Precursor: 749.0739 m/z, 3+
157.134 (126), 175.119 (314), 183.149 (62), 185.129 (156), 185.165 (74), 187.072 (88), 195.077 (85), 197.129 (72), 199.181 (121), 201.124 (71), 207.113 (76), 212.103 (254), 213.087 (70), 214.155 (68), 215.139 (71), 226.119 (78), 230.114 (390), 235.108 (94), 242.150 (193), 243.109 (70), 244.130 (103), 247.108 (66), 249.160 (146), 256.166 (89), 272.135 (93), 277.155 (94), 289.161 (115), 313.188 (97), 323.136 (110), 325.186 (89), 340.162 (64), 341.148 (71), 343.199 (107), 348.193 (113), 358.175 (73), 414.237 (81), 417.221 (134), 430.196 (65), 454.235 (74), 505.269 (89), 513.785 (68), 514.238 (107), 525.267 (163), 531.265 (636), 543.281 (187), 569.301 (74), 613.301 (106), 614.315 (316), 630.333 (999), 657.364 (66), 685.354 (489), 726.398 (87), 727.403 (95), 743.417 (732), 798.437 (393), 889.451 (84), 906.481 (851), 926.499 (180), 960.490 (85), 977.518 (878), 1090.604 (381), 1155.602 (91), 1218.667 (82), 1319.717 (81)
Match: ADDKLAALQTQLAYLVNQNR (confidence 99%)
Chemical formula: C97H161N29O32; Theoretical neutral mass: 2244.1862 Da; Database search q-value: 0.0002; Source protein: Uncharacterized protein (NITMOv2_2039, A0A0K2GBX7); Taxon: Nitrospira moscoviensis; Precursor neutral mass: 2244.200 Da; Residues the ladder does not order: A1-D2, D3-K4
Interpreted peaks:
175.119 y1 +R
289.161 y2 +N
417.221 y3 +Q
531.265 y4 +N
630.333 y5 +V
743.417 y6 +L
906.481 y7 +Y
977.518 y8 +A
1090.604 y9 +L
1218.667 y10 +Q
1319.717 y11 +T
187.072 b2 +AD
430.196 b4 +DK
543.281 b5 +L
614.315 b6 +A
685.354 b7 +A
798.437 b8 +L
926.499 b9 +Q
1155.602 b11 +TQ
272.135 y2-17
514.238 y4-17
613.301 y5-17
726.398 y6-17
889.451 y7-17
960.490 y8-17
525.267 b5-18
505.269 b10-18^2
569.301 b11-18^2
157.134 internal LA-28
185.129 internal LA
207.113 internal AY-28
212.103 internal QT-18
214.155 internal LQ-28
230.114 internal QT
235.108 internal AY
242.150 internal LQ
243.109 internal NQ
244.130 internal DK
249.160 internal YL-28
256.166 internal LAA
277.155 internal YL
313.188 internal ALQ
325.186 internal LQT-18
340.162 internal QTQ-18
343.199 internal LQT
348.193 internal LAY
358.175 internal QTQ
414.237 internal ALQT

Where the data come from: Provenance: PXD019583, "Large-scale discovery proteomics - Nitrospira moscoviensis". Organism(s): Nitrospira moscoviensis. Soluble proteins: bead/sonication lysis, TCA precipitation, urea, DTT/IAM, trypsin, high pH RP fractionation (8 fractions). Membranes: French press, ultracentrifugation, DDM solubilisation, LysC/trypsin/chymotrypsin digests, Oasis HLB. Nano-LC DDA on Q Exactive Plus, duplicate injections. Sample details: strain: M-1; genome: NZ_CP011801.1; material: cells; medium: NOB mineral salts medium with nitrite; setting: membrane bioreactor, steady state; extract: membrane protein fraction (DDM solubilised). Proteolytic enzyme: trypsin.